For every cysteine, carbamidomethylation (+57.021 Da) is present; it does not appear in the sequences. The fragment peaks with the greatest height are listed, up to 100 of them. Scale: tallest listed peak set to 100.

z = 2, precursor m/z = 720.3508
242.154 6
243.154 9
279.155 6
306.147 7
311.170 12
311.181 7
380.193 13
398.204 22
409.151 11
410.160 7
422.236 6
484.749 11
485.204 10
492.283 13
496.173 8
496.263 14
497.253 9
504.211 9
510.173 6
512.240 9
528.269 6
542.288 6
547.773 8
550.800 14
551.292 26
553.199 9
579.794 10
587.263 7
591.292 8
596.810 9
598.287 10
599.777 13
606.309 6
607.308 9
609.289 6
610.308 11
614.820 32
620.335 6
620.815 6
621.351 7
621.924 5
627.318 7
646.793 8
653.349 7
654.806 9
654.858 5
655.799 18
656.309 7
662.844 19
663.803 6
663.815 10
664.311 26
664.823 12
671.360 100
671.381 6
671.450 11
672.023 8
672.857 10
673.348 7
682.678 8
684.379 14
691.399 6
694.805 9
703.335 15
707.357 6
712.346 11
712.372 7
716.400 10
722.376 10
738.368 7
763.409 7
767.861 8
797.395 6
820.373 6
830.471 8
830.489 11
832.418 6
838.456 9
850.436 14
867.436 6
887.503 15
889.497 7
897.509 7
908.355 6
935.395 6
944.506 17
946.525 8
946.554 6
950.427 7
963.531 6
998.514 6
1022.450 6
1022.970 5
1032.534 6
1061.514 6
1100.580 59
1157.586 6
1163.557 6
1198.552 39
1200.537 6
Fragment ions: 242.154 (b2+), 311.170 (b3-H3PO4+), 398.204 (b4-H3PO4+), 409.151 (b3+), 492.283 (y4+), 496.173 (b4+), 512.240 (b6-H3PO4+), 550.800 (y11-H3PO4++), 553.199 (b5+), 599.777 (y11++), 609.289 (b7-H3PO4+), 614.820 (y12-H3PO4++), 620.335 (y5+), 654.806 (y12-H2O++), 663.815 (y12++), 671.360 (precursor-H3PO4++), 684.379 (internal-PLQITM), 716.400 (y6-NH3+), 722.376 (b8-H3PO4+), 820.373 (b8+), 830.489 (y7+), 850.436 (b9-H3PO4+), 887.503 (y8+), 944.506 (y9+), 963.531 (b10-H3PO4+), 1061.514 (b10+), 1100.580 (y11-H3PO4+), 1198.552 (y11+)
Candidate: IQS(ph)SGGPLQITMK
Assignment confidence: 0.55
Other possibilities: IQSS(ph)GGPLQITMK (confidence 0.45)
The doubt is over which residue is modified.

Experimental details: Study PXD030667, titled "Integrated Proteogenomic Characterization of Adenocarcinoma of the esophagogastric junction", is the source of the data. The sample derives from Homo sapiens. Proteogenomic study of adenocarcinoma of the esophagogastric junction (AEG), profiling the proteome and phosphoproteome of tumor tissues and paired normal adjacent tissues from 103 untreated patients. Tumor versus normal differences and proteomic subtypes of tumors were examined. The digestion used trypsin. What were the spectra measured on? autoflex.